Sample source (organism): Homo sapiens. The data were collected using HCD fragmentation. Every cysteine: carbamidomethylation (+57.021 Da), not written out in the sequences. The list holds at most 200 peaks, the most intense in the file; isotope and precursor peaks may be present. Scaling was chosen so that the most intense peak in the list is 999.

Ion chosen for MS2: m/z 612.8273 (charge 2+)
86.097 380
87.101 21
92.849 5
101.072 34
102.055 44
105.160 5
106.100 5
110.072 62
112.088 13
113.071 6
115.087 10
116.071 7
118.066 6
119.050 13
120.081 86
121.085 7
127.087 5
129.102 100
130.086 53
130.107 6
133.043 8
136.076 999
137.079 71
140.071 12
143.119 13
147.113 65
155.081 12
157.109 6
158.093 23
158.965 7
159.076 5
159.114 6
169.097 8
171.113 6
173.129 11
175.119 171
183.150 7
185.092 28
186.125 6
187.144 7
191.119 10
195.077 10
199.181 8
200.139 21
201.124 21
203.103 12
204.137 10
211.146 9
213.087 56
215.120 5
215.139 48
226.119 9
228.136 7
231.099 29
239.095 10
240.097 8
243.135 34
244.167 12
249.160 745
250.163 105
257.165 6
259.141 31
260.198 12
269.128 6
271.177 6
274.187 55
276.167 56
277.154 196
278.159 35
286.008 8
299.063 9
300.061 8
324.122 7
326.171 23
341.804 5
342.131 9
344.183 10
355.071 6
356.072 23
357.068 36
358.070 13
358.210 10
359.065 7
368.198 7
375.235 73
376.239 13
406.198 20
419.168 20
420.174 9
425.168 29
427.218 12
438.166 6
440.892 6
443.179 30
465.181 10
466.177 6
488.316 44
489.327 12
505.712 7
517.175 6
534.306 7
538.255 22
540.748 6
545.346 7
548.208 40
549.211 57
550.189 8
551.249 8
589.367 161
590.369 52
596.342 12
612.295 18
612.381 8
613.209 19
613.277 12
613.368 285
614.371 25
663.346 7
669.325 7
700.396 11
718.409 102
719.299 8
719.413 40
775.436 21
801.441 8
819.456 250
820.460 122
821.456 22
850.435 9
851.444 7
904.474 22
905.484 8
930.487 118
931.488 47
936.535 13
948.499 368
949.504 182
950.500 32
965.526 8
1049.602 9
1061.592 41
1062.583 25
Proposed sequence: YLETETLVTR (almost certain, 99%)
Chemical formula: C54H89N13O19
Calculated mass: 1223.6398 Da
Precursor mass error: +0.2 ppm
Intensity explained: 73%
Source protein: Translin (TSN, Q15631)
Protein's organism: Homo sapiens
Residues the ladder does not order: none
Marked peaks: 175.119 y1, 276.167 y2, 375.235 y3, 488.316 y4, 589.367 y5, 718.409 y6, 819.456 y7, 948.499 y8, 1061.592 y9, 277.154 b2, 406.198 b3, 157.109 y1-H2O, 158.093 y1-NH3, 358.210 y3-NH3, 700.396 y6-H2O, 801.441 y7-H2O, 930.487 y8-H2O, 259.141 b2-H2O, 249.160 a2, 173.129 VT-CO internal, 187.144 TL-CO internal, 201.124 VT internal, 203.103 ET-CO internal, 213.087 ET-H2O internal, 215.139 TL internal, 231.099 ET internal, 243.135 LE internal, 326.171 LET-H2O internal, 344.183 LET internal, 86.097 immonium L/I, 102.055 immonium E, 112.088 immonium R-NH3, 136.076 immonium Y, 87.101 immonium L/I+i, 137.079 immonium Y+i, 250.163 a2+i, 278.159 b2+i, 376.239 y3+i, 590.369 y5+i, 719.413 y6+i, 820.460 y7+i, 821.456 y7+2i, 931.488 y8-H2O+i, 949.504 y8+i, 950.500 y8+2i